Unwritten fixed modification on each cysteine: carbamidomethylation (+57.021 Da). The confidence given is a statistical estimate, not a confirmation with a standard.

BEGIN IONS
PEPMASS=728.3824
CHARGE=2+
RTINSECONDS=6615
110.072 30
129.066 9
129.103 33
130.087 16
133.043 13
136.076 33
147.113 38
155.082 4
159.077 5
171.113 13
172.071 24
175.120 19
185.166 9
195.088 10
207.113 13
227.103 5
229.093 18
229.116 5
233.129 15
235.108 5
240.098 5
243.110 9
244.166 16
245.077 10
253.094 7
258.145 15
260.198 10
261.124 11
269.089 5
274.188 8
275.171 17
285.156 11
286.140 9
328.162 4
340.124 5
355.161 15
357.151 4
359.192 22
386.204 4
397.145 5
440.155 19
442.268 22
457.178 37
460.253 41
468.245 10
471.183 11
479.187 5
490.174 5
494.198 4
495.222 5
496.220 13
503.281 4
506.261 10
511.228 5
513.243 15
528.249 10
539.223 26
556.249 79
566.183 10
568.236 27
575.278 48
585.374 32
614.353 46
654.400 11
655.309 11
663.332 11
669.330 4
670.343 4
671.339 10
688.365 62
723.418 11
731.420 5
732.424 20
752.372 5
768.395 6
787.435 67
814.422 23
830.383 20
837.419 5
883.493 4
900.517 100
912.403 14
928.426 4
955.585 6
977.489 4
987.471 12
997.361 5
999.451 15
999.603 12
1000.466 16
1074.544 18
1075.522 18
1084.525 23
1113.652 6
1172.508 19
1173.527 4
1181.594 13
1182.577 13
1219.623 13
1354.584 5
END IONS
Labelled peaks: {"internal AG": 129.07, "y1-18": 129.10, "y1-17": 130.09, "y1": 147.11, "b2": 172.07, "b3": 229.09, "internal ID": 229.12, "internal AGN": 243.11, "y2-17": 258.15, "y2": 275.17, "internal IDG": 286.14, "internal NNV": 328.16, "internal AGNN": 357.15, "y3-17": 386.20, "b5-17": 440.16, "b5": 457.18, "y4": 460.25, "b6-17": 539.22, "b6": 556.25, "y5": 575.28, "b7": 669.33, "y6-18": 670.34, "y6-17": 671.34, "y6": 688.37, "b8": 768.40, "y7": 787.44, "y8-17": 883.49, "y8": 900.52, "b12": 1181.59}
Peptide call: [Carbamyl]-GAGNNVLVIDGQQK
Probability: 99%
Formula: C60H102N20O22
Calculated mass: 1454.7478 Da
Bond coverage: 10 of 13

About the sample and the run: Sample from Homo sapiens. Sample details: strain: HEK293T; material: cells; method: Q Exactive, data-dependent MS/MS. Cleaved with trypsin. Which fragmentation method? HCD.